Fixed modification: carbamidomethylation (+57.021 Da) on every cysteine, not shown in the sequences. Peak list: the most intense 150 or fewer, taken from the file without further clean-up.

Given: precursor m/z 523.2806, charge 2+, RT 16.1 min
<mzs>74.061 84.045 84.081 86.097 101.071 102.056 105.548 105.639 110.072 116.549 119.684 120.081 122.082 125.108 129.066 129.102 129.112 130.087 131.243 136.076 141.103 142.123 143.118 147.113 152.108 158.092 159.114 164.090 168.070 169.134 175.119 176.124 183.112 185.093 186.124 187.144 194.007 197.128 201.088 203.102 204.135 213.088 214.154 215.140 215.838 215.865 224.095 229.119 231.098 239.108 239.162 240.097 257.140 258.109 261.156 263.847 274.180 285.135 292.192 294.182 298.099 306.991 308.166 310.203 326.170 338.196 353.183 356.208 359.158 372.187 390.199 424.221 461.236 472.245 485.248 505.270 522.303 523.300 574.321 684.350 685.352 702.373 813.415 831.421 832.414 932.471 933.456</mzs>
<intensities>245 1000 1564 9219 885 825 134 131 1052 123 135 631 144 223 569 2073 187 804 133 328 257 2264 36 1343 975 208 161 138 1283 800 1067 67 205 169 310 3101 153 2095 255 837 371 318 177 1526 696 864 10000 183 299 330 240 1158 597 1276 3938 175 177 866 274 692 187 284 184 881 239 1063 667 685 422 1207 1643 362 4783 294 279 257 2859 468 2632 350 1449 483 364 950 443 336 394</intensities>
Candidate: LTEQIAEGGK
Match confidence: confident
Other possibilities: n/a
PTMs: none
Chemical formula: C44H76N12O17
Monoisotopic mass: 1044.5451 Da
Precursor mass error: +1.4 ppm
Observed mass: 1044.547 Da
Termini: one end was not made by the enzyme
What each peak is: 74.06 = T immonium, 84.05 = E-H2O immonium, 84.08 = K-NH3 immonium, 86.10 = L/I immonium, 101.07 = Q immonium, 102.06 = E immonium, 129.10 = y1-H2O, 130.09 = y1-NH3, 147.11 = y1, 186.12 = y2-H2O, 187.14 = a2, 197.13 = b2-H2O, 201.09 = int AE, 203.10 = int TE-CO, 204.14 = y2, 213.09 = int TE-H2O, 215.14 = b2, 231.10 = int TE, 240.10 = int EQ-H2O, 258.11 = int EQ, 261.16 = y3, 326.17 = b3-H2O, 359.16 = int TEQ, 372.19 = y4-H2O, 390.20 = y4, 461.24 = y5, 472.25 = b4, 574.32 = y6, 685.35 = y7-NH3, 702.37 = y7, 813.42 = y8-H2O, 831.42 = y8, 932.47 = y9

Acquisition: Sample: Mus musculus. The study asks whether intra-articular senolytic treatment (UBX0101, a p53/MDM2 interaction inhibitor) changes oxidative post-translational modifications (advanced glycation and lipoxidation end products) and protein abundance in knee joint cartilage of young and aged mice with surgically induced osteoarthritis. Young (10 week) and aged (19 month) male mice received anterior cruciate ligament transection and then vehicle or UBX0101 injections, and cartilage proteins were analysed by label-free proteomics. Recorded for this sample: strain: C57BL/6; material: knee joint cartilage; health: osteoarthritis (anterior cruciate ligament transection). Peptides were generated by digestion with trypsin. Instrument: Q Exactive HF.